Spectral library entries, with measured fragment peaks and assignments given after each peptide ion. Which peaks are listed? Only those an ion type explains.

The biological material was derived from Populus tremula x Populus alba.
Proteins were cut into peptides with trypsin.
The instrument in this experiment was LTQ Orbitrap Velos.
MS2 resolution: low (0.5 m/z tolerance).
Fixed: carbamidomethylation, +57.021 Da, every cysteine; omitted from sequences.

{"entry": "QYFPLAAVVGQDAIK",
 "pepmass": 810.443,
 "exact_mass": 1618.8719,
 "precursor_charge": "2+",
 "mz_array": [801.39, 1181.83, 900.55, 791.59, 1182.77, 730.40, 631.35, 591.63, 829.57, 439.22, 989.67, 665.19, 971.68, 1328.94, 720.30, 1329.93, 731.24, 703.44, 901.53, 1456.94, 421.18, 331.31, 990.68, 519.30, 446.26],
 "intensity_array": [100, 67, 41, 38, 37, 34, 34, 29, 29, 24, 22, 19, 19, 16, 11, 11, 11, 10, 7, 7, 6, 6, 6, 5, 4],
 "assignment": ["parent-H2O^2+", "y12", "y9", "b7", "y12 isotope", "y7", "y6", "y12^2+", "y8", "b3", "b9", "y13^2+", "y10", "y13", "b6", "y13 isotope", "y7 isotope", "b6-NH3", "y9 isotope", "b14-NH3", "b3-H2O", "y3", "b9 isotope", "b4-NH3", "y4"]}
Confidence: very strong, 99%

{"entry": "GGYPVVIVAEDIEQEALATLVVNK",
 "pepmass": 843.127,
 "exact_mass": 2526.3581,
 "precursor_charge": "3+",
 "mz_array": [744.67, 1026.36, 928.38, 673.52, 1085.07, 686.46, 785.57, 459.31, 892.83, 857.51, 1134.44, 786.45, 800.74, 572.42, 1116.67, 872.22, 921.87, 858.66, 745.64, 985.56, 1672.05, 261.07, 674.56, 1027.77, 474.36, 545.40, 360.20],
 "intensity_array": [100, 95, 82, 80, 70, 54, 54, 46, 42, 37, 34, 33, 29, 28, 26, 24, 24, 21, 20, 19, 16, 14, 13, 12, 9, 8, 8],
 "assignment": ["y7", "b20-H2O^2+", "b18^2+ or y9", "y6", "b21^2+", "b7", "b8", "y4", "b17^2+", "y8", "b22^2+", "b8 isotope", "b15^2+", "y5", "y21-H2O^2+", "y16^2+", "y17^2+", "y8 isotope", "y7 isotope", "b10", "y15", "y2", "y6 isotope", "y19^2+", "b5", "a6", "y3"]}
Confidence: very strong, 99%

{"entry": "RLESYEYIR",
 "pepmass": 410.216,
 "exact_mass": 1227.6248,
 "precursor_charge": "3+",
 "mz_array": [451.24, 580.33, 389.65, 486.36, 452.26, 562.33, 649.45, 325.13, 136.06, 471.37, 175.12, 288.26, 487.47, 581.40, 650.37, 157.13, 778.47],
 "intensity_array": [100, 50, 36, 23, 21, 20, 18, 16, 15, 13, 13, 11, 10, 9, 7, 6, 3],
 "assignment": ["y3", "y4", "b6^2+", "b4", "y3 isotope", "y4-H2O", "b5", "b5^2+", "imm(Y)", "b7^2+ or y7-H2O^2+", "y1", "y2", "b4 isotope", "y4 isotope", "b5 isotope", "y1-H2O", "b6"]}
Confidence: very strong, 99%

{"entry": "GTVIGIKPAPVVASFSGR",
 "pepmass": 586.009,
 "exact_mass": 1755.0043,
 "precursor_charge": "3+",
 "mz_array": [566.98, 693.59, 553.29, 466.25, 624.40, 646.19, 558.12, 750.27, 723.53, 353.32, 625.43, 710.60, 1033.75, 637.13, 1034.65],
 "intensity_array": [100, 59, 58, 39, 31, 30, 26, 22, 13, 13, 13, 11, 10, 10, 8],
 "assignment": ["b12^2+", "y14^2+", "y5", "y4", "y6", "b14^2+", "b12-H2O^2+", "y15^2+", "y7", "b4-H2O", "y6 isotope", "b15-H2O^2+", "b11", "b14-H2O^2+", "b11 isotope"]}
Confidence: very strong, 99%

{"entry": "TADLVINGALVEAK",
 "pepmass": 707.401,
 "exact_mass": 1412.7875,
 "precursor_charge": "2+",
 "mz_array": [914.62, 801.49, 915.57, 1067.72, 1013.69, 500.25, 687.45, 613.34, 1014.72, 802.48, 347.24, 288.15, 968.74, 472.27, 482.25, 446.33, 595.35, 1196.79, 1197.67, 1068.66, 401.28, 1050.73, 951.55, 727.32, 559.41, 614.38, 1267.72, 329.20, 896.55, 855.55, 969.79, 373.18, 383.28, 1268.80, 1049.66, 218.22, 1126.77, 767.52],
 "intensity_array": [100, 45, 39, 35, 29, 28, 26, 21, 19, 18, 14, 12, 12, 12, 12, 11, 9, 8, 8, 8, 7, 7, 6, 6, 6, 6, 5, 5, 5, 5, 5, 4, 4, 4, 4, 4, 3, 3],
 "assignment": ["y9", "y8", "y9 isotope", "b11", "y10", "b5", "y7", "b6", "y10 isotope", "y8 isotope", "y3", "b3", "b10", "a5", "b5-H2O", "y4", "b6-H2O", "b12", "b12 isotope", "b11 isotope", "b4", "b11-NH3", "b10-NH3", "b7", "y5", "b6 isotope", "b13", "y3-H2O", "y9-H2O", "b9", "b10 isotope", "a4", "b4-H2O", "b13 isotope", "b11-H2O", "y2", "y11", "b8-NH3"]}
Confidence: very strong, 99%

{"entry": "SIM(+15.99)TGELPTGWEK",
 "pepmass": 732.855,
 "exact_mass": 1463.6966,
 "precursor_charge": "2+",
 "mz_array": [717.37, 632.93, 830.52, 1117.66, 718.40, 1016.62, 617.34, 1189.55, 831.56, 959.52, 1118.59, 1017.59, 635.25, 488.24, 1190.71, 506.17, 449.26, 1264.70, 276.19, 519.32, 1265.70, 960.58, 348.21, 258.14, 330.20],
 "intensity_array": [100, 85, 43, 34, 28, 25, 20, 20, 16, 15, 13, 13, 12, 9, 9, 8, 8, 8, 7, 6, 6, 5, 4, 4, 3],
 "assignment": ["y6", "y11^2+", "y7", "y10", "y6 isotope", "y9", "b6-H2O", "b11", "y7 isotope", "y8", "y10 isotope", "y9 isotope", "b6", "b5-H2O", "b11 isotope", "b5", "b4", "y11", "y2", "y4", "y11 isotope", "y8 isotope", "b3", "y2-H2O", "b3-H2O"]}
Confidence: very strong, 99%